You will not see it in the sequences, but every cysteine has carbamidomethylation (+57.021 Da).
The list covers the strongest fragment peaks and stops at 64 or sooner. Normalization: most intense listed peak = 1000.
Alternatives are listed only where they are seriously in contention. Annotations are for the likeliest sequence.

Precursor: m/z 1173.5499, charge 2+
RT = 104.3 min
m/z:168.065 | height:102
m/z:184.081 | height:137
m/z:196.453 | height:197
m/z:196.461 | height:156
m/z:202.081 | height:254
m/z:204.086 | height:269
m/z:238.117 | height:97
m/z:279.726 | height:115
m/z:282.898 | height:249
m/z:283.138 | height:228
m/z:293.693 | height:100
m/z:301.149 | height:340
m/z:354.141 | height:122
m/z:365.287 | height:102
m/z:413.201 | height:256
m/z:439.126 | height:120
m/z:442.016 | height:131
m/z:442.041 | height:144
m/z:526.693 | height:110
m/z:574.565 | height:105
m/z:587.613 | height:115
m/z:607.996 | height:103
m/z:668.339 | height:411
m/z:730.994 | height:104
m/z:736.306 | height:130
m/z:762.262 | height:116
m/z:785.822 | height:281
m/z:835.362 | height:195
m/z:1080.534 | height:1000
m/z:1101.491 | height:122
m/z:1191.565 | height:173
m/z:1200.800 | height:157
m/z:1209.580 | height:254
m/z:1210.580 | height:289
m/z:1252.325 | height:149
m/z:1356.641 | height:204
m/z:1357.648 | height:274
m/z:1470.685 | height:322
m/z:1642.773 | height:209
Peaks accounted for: 668.339 y5, 1080.534 y9, 1209.580 y10, 1356.641 y11, 1470.685 y12, 1642.773 y14, 202.081 b2, 301.149 b3, 1191.565 y10-H2O, 283.138 b3-H2O, 413.201 int. PSLD, 439.126 int. DYC, 1210.580 y10 13C, 1357.648 y11 13C
Shortlist:
1) NSVTNSTTANFEPSLDYCVVK	0.90
Formula: C100H156N26O37S | Precursor error: +0.3 ppm | Explained intensity: 55% | Bonds covered: 8 of 20 | Source protein: Multifunctional protein CAD (CAD, A0A671UBA5) | Residues: 731-751 | Taxon: Sparus aurata | Observed mass: 2345.085 Da

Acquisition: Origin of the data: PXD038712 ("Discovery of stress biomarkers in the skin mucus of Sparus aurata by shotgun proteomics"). This one is from Sparus aurata. Sample conditions: material: skin mucus; treatment: hypoxia. The peptides come from proteins digested with trypsin. Instrument | Q Exactive.